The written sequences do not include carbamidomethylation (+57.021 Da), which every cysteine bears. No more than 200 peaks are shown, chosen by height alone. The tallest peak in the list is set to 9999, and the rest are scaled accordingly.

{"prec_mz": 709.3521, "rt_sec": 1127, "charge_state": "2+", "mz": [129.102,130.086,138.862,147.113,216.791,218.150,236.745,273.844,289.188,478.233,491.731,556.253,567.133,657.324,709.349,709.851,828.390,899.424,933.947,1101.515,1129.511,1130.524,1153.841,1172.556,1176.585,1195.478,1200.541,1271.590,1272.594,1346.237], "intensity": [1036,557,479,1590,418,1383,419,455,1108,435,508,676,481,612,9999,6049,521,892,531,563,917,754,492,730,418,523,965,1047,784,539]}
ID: IREEEGNATEAAK
P(correct): 0.99
PTMs: none; Monoisotopic mass: 1416.6845 Da; Precursor error: +3.6 ppm; Source protein: 26S proteasome non-ATPase regulatory subunit 12 (LOC113491986, A0A7E5V9S2); Protein's organism: Trichoplusia ni; Precursor neutral mass: 1416.690 Da; Order not fixed by the main ion series: I1-E5, G6-N7, T9-E10
Assignments:
709.349: precursor^2
709.851: precursor^2+i
147.113: y1
218.150: y2
289.188: y3
1271.590: b12
129.102: y1-18
1200.541: b11
1129.511: b10
899.424: b8
1272.594: b12+i
1172.556: a11
556.253: b10-18^2
657.324: b5
1101.515: a10
130.086: y1-17
828.390: b7
491.731: b9-18^2

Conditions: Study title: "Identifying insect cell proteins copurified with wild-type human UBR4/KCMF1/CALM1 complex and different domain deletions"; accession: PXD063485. Sample: Trichoplusia ni. Experimental condition: strain: High Five cells; material: purified recombinant human UBR4/KCMF1/CALM1 complex with copurified insect proteins; extract: HisTrap affinity and size-exclusion purification. The digest was prepared with trypsin. Fragment spectra were generated by HCD and measured on Orbitrap Exploris 480.